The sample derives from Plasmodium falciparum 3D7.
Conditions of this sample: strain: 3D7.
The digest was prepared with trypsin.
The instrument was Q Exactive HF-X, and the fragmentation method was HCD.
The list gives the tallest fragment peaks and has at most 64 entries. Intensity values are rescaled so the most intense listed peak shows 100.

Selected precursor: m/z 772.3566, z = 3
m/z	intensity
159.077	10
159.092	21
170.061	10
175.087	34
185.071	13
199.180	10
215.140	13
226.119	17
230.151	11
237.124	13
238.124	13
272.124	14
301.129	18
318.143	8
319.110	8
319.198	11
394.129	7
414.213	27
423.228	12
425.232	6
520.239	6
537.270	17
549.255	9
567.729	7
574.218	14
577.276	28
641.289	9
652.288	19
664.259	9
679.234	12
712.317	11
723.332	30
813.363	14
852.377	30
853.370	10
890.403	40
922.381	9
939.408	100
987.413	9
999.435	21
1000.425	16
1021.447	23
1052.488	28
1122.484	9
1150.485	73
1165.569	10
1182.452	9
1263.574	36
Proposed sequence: YHIYPTDMELISEADNFEK [firm, 99%]
Modified residues: none
Elemental formula: C104H151N23O35S
Theoretical neutral mass: 2314.0464 Da
Protein match: Protein transport protein SEC31 (PF3D7_0214100, O96221)
Location: 460-478
Taxon: Plasmodium falciparum
Precursor neutral mass: 2314.048 Da
Order not shown by the fragments: Y1-H2, P5-D7, F17-K19
Identified fragments:
ion	m/z
y3	423.228
y4	537.270
y5	652.288
y6	723.332
y7	852.377
y8	939.408
y9	1052.488
y10	1165.569
b2	301.129
b3	414.213
b4	577.276
b7	890.403
b8	1021.447
b9	1150.485
b10	1263.574
y4-NH3	520.239
y5-NH3²⁺	318.143
y8-NH3	922.381
a9	1122.484
internal PTDME	574.218